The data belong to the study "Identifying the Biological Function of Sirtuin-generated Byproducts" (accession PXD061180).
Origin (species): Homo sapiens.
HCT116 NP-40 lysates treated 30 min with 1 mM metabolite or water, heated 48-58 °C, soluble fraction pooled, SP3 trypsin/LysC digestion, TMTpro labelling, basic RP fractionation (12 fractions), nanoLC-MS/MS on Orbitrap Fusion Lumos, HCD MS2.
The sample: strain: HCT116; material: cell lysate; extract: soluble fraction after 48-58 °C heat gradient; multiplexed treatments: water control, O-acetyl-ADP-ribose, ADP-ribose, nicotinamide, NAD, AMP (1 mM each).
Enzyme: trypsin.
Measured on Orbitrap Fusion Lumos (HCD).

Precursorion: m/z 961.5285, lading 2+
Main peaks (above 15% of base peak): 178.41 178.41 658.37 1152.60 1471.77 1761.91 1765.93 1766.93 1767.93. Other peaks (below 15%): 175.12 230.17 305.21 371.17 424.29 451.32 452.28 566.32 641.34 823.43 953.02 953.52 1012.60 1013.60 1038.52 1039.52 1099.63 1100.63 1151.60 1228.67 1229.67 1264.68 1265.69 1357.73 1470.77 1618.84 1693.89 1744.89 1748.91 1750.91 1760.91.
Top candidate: (+304.21)-FNQESGALIPLC(+57.02)LR
Estimated confidence: 99%
PTMs: a TMTpro tag on the N-terminus and carbamidomethylation on C12; Monoisotopic mass: 1921.0416 Da; Share of listed intensity explained: 32%; Protein: Suppressor of fused homolog (SUFU, Q9UMX1); Location: 373-386; Organism: Homo sapiens; Order not shown by the fragments: G6-A7, P10-L13
Peaks accounted for: {"y5": 658.37, "b1": 452.28, "p-NH3++ 13C": 953.52, "b9 13C": 1265.69, "b9": 1264.68, "b8": 1151.60, "b7 13C": 1039.52, "b7": 1038.52, "y1": 175.12, "y5-NH3": 641.34, "y10": 1099.63, "p-NH3++": 953.02, "b4": 823.43, "cleaved tag": 305.21, "y9 13C": 1013.60, "a1": 424.29, "b2": 566.32, "y11": 1228.67, "y9": 1012.60, "y13": 1470.77, "internal-PLC(+57.02)": 371.17}